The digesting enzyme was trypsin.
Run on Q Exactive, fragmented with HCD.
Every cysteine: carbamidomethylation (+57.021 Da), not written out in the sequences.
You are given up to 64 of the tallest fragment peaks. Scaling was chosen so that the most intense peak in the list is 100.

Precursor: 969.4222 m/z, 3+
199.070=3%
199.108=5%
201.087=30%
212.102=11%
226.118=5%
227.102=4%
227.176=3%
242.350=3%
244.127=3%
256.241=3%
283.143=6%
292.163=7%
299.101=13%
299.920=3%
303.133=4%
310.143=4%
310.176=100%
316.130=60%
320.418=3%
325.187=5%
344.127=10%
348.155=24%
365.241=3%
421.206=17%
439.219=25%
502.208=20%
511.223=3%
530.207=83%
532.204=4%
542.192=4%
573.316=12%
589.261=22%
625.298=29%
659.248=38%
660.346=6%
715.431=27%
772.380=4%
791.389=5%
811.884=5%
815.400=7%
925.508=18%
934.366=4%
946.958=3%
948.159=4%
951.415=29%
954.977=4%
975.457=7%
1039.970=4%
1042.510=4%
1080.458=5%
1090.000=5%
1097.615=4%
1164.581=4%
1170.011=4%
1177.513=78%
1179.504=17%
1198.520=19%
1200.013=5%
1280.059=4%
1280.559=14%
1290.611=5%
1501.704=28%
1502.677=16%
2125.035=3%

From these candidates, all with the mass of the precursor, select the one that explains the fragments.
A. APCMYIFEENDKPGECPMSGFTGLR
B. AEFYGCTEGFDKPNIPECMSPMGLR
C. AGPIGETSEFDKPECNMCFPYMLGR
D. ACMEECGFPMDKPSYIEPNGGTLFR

AEFYGCTEGFDKPNIPECMSPMGLR, listed as B.

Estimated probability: 99%
Fragment ions: 201.087 -> b2, 316.130 -> internal-MSP, 325.187 -> internal-PNI, 348.155 -> b3, 511.223 -> b4, 573.316 -> y5, 589.261 -> y10^2, 660.346 -> y6, 791.389 -> y7, 815.400 -> y14^2, 951.415 -> y8, 1080.458 -> y9, 1090.000 -> y19^2, 1170.011 -> y20^2, 1177.513 -> y10, 1198.520 -> y21^2, 1280.059 -> y22^2, 1290.611 -> y11, 1501.704 -> y13